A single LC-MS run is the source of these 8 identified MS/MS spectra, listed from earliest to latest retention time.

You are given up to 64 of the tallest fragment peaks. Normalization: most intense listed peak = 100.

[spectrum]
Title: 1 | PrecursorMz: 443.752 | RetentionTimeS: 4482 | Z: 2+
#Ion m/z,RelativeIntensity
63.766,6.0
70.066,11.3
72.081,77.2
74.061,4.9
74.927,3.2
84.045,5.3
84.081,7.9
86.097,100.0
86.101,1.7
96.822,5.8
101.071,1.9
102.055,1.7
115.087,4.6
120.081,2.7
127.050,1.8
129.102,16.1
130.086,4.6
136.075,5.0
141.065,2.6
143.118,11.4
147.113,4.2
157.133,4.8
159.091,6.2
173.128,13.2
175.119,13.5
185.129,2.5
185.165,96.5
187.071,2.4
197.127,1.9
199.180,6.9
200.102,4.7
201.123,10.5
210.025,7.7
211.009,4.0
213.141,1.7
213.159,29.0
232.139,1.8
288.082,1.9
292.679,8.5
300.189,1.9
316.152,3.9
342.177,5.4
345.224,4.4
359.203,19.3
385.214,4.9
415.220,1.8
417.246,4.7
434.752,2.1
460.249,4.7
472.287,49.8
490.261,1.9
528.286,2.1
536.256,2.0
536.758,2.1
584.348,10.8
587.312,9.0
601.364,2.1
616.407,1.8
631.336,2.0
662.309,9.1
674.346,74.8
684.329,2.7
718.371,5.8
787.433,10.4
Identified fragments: 175.119: y1, 359.203: y3, 472.287: y4, 587.312: y5, 674.346: y6, 787.433: y7, 213.159: b2, 300.189: b3, 415.220: b4, 342.177: y3-17, 385.214: y7-18^2, 185.165: a2, 434.752: prec-18^2, 173.128: int(LS-28), 201.123: int(LS), 316.152: int(LSD), 70.066: immonium P, 72.081: immonium V, 86.097: immonium L/I
Peptide matches:
1. VLSDLPSR: almost certain, 99%
Formula: C38H67N11O13
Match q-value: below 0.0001
Precursor neutral mass: 885.489 Da
Order taken from the database: P6-S7

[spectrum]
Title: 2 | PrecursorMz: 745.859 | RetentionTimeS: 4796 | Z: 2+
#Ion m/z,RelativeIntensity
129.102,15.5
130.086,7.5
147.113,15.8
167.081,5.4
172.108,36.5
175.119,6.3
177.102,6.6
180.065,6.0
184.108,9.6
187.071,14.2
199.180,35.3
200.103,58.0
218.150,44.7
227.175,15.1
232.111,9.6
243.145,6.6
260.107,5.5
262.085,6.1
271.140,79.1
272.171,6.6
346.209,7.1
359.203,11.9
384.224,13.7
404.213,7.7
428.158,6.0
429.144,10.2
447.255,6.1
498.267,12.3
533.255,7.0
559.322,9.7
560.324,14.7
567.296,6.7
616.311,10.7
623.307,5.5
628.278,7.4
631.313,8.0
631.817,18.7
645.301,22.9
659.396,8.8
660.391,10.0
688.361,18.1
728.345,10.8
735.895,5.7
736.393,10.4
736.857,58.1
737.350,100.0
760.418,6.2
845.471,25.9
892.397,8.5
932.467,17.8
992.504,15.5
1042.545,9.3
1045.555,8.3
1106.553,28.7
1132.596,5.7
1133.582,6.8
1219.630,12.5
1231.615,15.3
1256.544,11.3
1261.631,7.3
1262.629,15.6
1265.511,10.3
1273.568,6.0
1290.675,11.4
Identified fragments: 147.113: y1, 218.150: y2, 404.213: y4, 533.255: y5, 760.418: y7, 932.467: y9, 1045.555: y10, 1231.615: y12, 616.311: y12^2, 260.107: b2, 1273.568: b12, 129.102: y1-18, 130.086: y1-17, 428.158: b4-18, 429.144: b4-17, 1256.544: b12-17, 628.278: b12-18^2, 232.111: a2, 736.857: prec-18^2, 737.350: prec-17^2
Peptide matches:
1. QMGELGDKVEADAK: almost certain, 99%
Formula: C61H103N17O24S
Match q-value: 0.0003
Precursor neutral mass: 1489.703 Da
Order taken from the database: Q1-M2, G3-E4, G6-D7, K8-V9, A11-D12

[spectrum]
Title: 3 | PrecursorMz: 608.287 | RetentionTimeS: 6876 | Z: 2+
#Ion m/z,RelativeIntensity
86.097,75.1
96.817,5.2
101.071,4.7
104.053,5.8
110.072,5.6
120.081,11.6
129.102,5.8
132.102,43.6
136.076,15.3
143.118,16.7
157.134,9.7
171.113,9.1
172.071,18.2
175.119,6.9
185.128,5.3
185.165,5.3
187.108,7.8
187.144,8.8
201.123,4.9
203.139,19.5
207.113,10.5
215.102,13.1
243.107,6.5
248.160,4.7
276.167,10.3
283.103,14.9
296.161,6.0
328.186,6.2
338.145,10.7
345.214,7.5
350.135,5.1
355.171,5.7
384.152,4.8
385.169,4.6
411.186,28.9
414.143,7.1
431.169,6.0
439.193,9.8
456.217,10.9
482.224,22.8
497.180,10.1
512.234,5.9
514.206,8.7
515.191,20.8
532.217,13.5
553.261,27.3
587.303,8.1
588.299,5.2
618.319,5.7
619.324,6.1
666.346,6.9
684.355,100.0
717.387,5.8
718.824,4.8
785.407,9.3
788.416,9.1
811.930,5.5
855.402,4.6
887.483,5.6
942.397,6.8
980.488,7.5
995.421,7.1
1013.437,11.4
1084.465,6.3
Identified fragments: 132.102: y1, 203.139: y2, 587.303: y6, 684.355: y7, 785.407: y8, 172.071: b2, 243.107: b3, 431.169: b5, 532.217: b6, 942.397: b10, 1013.437: b11, 1084.465: b12, 185.128: y2-18, 666.346: y7-18, 283.103: b4-17, 414.143: b5-17, 514.206: b6-18, 515.191: b6-17, 995.421: b11-18, 296.161: int(TPP), 385.169: int(PTDA), 411.186: int(PPTD), 482.224: int(PPTDA), 553.261: int(PPTDAA), 86.097: immonium L/I, 104.053: immonium M
Peptide matches:
1. GNAGMTPPTDAAI: almost certain, 99%
Formula: C50H82N14O19S
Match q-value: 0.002
Precursor neutral mass: 1214.559 Da
Order taken from the database: G1-N2, G4-M5, P8-D10

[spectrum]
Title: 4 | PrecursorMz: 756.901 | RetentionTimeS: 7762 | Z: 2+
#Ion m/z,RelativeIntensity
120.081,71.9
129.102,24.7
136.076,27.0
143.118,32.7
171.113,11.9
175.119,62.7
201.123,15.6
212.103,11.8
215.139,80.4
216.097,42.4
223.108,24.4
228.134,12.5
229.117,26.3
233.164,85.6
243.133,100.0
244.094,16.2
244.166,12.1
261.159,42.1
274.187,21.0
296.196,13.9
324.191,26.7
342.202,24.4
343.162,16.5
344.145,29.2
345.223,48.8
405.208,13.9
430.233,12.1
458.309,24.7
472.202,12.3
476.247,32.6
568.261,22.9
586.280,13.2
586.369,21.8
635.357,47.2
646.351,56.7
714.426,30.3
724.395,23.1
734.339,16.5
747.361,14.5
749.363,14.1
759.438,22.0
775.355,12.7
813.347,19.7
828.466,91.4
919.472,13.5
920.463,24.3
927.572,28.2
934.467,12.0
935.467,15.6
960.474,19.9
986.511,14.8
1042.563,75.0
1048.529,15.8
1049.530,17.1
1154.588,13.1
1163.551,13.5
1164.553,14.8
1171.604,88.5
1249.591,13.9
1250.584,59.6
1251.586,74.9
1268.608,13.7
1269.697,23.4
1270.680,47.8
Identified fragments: 175.119: y1, 274.187: y2, 345.223: y3, 458.309: y4, 586.369: y5, 714.426: y6, 828.466: y7, 1042.563: y9, 1171.604: y10, 1270.680: y11, 243.133: b2, 342.202: b3, 1154.588: y10-17, 324.191: b3-18, 568.261: b5-18, 215.139: a2, 344.145: int(VED)
Peptide matches:
1. ELVEDVNQQLAVR: almost certain, 99%
Formula: C64H109N19O23
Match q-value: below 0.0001
Precursor neutral mass: 1511.787 Da
Order taken from the database: E1-L2, D5-V6

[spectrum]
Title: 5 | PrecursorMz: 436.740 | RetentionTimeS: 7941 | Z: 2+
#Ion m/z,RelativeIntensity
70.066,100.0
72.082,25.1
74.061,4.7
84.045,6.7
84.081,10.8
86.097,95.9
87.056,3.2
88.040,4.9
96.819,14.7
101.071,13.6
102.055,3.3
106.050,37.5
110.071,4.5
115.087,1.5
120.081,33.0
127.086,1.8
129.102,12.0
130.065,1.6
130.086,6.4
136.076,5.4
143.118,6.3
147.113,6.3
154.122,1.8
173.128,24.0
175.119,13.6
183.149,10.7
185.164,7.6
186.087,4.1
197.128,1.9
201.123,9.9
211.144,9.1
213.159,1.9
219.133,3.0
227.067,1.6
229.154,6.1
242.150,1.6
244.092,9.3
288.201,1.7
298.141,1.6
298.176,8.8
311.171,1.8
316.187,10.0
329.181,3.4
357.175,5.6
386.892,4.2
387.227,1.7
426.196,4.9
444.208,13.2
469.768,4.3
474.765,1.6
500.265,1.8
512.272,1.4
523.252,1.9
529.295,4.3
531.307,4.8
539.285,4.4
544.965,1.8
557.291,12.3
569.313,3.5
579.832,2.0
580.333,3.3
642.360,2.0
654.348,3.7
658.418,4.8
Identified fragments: 106.050: y1, 219.133: y2, 316.187: y3, 201.123: b2, 329.181: b3, 444.208: b4, 557.291: b5, 654.348: b6, 88.040: y1-18, 298.176: y3-18, 311.171: b3-18, 426.196: b4-18, 539.285: b5-18, 173.128: a2, 529.295: a5, 183.149: int(LP-28), 211.144: int(LP), 242.150: int(LQ), 244.092: int(QD), 357.175: int(LQD), 70.066: immonium P, 84.045: immonium Q-17, 86.097: immonium L/I, 101.071: immonium Q
Peptide matches:
1. SLQDLPLS: almost certain, 99%
Formula: C38H65N9O14
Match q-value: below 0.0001
Precursor neutral mass: 871.465 Da
Order taken from the database: S1-L2

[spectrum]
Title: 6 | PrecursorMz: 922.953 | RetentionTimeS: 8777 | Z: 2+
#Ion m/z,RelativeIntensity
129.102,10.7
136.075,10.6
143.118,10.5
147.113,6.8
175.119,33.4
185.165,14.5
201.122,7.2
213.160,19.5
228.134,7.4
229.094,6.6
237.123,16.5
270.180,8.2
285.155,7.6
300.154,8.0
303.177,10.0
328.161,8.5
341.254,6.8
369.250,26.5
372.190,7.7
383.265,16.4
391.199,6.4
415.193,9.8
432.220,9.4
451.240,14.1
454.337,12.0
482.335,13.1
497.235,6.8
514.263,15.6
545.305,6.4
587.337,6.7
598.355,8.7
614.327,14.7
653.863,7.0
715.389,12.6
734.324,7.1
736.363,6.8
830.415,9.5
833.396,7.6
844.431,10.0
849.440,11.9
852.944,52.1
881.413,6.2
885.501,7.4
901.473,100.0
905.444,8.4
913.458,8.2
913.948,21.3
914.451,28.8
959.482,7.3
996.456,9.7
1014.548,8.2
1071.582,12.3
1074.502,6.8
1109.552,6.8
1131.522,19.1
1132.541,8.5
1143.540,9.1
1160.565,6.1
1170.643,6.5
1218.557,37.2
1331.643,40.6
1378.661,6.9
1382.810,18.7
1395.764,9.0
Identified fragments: 175.119: y1, 734.324: y6, 833.396: y7, 996.456: y8, 1109.552: y9, 300.154: b3, 736.363: b7, 849.440: b8, 913.948: prec-18^2, 914.451: prec-17^2, 136.075: immonium Y
Peptide matches:
1. LADLADHLYVANQMDR: highly likely, 90%
Formula: C79H125N23O26S
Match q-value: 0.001
Precursor neutral mass: 1843.891 Da
Order taken from the database: L1-D3, L4-H7, A11-D15

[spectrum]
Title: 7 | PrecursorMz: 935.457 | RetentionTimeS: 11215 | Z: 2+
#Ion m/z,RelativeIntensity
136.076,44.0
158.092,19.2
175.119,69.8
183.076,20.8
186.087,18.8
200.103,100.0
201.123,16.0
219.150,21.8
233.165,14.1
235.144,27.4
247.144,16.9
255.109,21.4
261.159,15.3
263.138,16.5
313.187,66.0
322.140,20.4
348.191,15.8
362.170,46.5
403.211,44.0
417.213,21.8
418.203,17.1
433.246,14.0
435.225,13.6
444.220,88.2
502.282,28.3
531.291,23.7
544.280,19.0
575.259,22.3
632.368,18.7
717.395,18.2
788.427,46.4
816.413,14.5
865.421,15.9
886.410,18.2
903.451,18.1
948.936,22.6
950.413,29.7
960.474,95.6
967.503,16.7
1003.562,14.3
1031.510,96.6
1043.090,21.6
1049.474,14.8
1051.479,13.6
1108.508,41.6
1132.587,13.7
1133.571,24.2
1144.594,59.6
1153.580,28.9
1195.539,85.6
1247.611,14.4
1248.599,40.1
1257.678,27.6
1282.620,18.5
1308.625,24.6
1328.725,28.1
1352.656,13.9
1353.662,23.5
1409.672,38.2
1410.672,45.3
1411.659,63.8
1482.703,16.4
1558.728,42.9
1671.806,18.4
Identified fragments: 175.119: y1, 403.211: y3, 502.282: y4, 865.421: y7, 1051.479: y9, 1108.508: y10, 1195.539: y11, 1308.625: y12, 1409.672: y13, 247.144: b2, 362.170: b3, 158.092: y1-17, 544.280: b5-18, 219.150: a2, 1410.672: y13+i
Peptide matches:
1. FVDVTISGADFTDVPMR: almost certain, 99%
Formula: C83H128N20O27S
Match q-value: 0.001
Precursor neutral mass: 1868.899 Da
Order taken from the database: F1-V2, A9-D10, F11-D13, P15-M16

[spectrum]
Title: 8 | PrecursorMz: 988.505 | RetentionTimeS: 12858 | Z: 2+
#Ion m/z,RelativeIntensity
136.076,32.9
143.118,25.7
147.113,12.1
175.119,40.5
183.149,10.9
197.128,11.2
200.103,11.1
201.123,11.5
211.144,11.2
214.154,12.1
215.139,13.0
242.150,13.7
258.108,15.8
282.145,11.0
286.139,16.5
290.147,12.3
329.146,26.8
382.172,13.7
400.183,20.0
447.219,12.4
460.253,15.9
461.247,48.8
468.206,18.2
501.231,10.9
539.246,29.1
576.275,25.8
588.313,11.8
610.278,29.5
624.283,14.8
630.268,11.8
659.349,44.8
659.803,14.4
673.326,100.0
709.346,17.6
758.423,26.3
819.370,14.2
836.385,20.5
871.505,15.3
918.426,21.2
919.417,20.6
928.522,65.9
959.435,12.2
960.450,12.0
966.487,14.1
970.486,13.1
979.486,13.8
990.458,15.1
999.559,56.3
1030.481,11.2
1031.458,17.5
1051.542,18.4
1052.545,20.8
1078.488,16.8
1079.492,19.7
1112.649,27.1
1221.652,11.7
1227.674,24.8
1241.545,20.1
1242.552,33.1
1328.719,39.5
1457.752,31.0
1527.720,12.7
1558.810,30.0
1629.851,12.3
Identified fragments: 175.119: y1, 290.147: y2, 460.253: y4, 588.313: y5, 659.349: y6, 758.423: y7, 871.505: y8, 928.522: y9, 999.559: y10, 1112.649: y11, 1227.674: y12, 1328.719: y13, 1457.752: y14, 1558.810: y15, 1629.851: y16, 329.146: b4-18, 400.183: b5-18, 501.231: b6-18, 630.268: b7-18, 959.435: b10-18, 1030.481: b11-18, 979.486: prec-18^2, 200.103: int(AQ), 242.150: int(LAG), 286.139: int(AVD)
Peptide matches:
1. SGTTATETDLAGLVAQAVDR: highly likely, 90%
Formula: C81H138N24O33
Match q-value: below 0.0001
Precursor neutral mass: 1974.995 Da
Order taken from the database: S1-T4, A17-V18

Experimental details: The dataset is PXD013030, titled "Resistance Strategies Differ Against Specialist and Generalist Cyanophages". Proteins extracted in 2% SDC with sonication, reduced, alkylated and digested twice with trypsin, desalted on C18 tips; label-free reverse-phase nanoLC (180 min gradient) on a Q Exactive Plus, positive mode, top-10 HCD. Sample details: organism: Synechococcus; treatment: cyanophage infection. Proteolysis: trypsin. Peptides were fragmented with HCD.